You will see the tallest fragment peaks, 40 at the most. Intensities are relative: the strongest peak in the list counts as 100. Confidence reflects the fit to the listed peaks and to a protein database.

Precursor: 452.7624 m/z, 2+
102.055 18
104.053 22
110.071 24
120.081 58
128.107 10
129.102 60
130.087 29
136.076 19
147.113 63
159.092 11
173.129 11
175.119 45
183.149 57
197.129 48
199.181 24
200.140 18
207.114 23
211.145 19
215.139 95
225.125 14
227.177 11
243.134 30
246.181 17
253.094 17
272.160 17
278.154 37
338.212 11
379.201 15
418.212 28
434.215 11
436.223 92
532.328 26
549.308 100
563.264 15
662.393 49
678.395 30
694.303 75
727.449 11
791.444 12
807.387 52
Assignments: y1 at 147.11, y2 at 278.15, y3 at 379.20, y4 at 436.22, y5 at 549.31, y6 at 662.39, b2 at 243.13, y1-H2O at 129.10, y1-NH3 at 130.09, y4-H2O at 418.21, b2-H2O at 225.13, a1 at 102.06, a2 at 215.14, internal-LI-CO at 199.18, internal-LI at 227.18, internal-LGT at 272.16, immonium M at 104.05
First choice: ELILGTMK
Probability correct: 99%
PTMs: none; Molecular formula: C40H73N9O12S; Theoretical neutral mass: 903.5099 Da; Intensity explained: 53%

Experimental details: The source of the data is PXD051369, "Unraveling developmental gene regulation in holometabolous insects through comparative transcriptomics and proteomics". The material is from Bombyx mori. The sample: material: whole animal; time: pupa, day 3 post-pupation; stage: pupa. Digestion: trypsin. The instrument in this experiment was Orbitrap Exploris 480; ions were fragmented by HCD.